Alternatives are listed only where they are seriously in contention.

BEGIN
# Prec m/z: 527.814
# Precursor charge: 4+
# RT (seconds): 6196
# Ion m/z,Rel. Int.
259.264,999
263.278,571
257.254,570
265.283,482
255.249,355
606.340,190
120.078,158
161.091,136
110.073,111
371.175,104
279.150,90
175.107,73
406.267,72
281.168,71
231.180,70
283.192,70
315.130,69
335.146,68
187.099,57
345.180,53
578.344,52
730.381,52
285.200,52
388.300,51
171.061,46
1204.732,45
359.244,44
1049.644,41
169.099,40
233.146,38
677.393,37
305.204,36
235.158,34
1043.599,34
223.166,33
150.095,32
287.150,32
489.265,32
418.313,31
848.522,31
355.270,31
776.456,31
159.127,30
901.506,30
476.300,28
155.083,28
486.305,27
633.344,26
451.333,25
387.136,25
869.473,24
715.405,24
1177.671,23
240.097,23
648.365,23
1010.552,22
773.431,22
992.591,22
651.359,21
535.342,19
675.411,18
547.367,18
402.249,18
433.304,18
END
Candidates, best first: {"[TMTpro]-TAEAVQGLLEQGRK[TMTpro]": "90%"}
Modifications: a TMTpro tag on the N-terminus and a TMTpro tag on K14 | Molecular formula: C79[13C]14H160N22[15N]4O28 | Calculated monoisotopic mass: 2107.2246 Da | Intensity explained: 7% | Bonds covered: 4 of 13
Annotation: {"402.249": "y(8)^3", "406.267": "b(1)", "578.344": "a(3)", "606.340": "b(3)", "776.456": "b(5)", "1204.732": "y(8)"}

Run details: Sample: Cricetulus griseus. Sample details: run type: fraction series; strain: CHO-K1 GS; material: cells; extract: tryptic peptides, high pH reversed-phase fraction; fraction: fraction 3. Enzymatic digestion was performed using trypsin. The measurements were made on timsTOF Pro.